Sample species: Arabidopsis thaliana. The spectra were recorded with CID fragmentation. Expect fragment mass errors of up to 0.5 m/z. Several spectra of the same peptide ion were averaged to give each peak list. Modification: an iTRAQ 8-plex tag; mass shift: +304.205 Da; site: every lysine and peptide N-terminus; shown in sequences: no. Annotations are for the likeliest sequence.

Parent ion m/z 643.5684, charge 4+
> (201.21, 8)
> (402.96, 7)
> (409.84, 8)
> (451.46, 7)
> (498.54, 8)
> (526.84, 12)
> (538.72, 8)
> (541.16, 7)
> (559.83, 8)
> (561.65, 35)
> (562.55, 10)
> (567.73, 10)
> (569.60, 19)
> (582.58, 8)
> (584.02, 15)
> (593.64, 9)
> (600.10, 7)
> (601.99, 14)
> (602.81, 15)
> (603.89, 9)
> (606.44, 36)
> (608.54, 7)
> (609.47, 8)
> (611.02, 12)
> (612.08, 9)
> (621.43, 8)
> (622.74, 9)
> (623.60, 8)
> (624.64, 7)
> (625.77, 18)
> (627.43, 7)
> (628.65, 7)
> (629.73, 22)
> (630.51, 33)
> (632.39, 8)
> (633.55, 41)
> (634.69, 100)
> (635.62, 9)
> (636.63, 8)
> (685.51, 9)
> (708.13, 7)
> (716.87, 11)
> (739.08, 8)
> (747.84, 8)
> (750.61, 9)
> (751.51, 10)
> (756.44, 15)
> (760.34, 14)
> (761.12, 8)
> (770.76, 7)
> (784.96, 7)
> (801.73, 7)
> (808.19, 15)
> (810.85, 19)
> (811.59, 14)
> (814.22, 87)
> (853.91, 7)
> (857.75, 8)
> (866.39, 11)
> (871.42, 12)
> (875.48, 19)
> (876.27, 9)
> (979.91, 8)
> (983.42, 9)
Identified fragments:
m/z 685.51: y6
m/z 756.44: y7 +A
m/z 871.42: y8 +D
m/z 716.87: y10++ +EK
m/z 760.34: y11++ +S
m/z 810.85: y12++ +T
m/z 541.16: y12+++
m/z 875.48: y13++ +E
m/z 983.42: y15++ +SE
m/z 606.44: b3 +SVD
m/z 634.69: b9++
m/z 814.22: b17+++
Peptide: SVDSEETSEKDATAHDEL
Conf.: confident, 99%
PTMs: only the fixed ones; Molecular formula: C92[13C]14H171N27[15N]2O44; Monoisotopic mass: 2570.2445 Da; Share of listed intensity explained: 37%; Taxon: Arabidopsis thaliana; Order taken from the database: S1-D3, S4-E5, T13-E17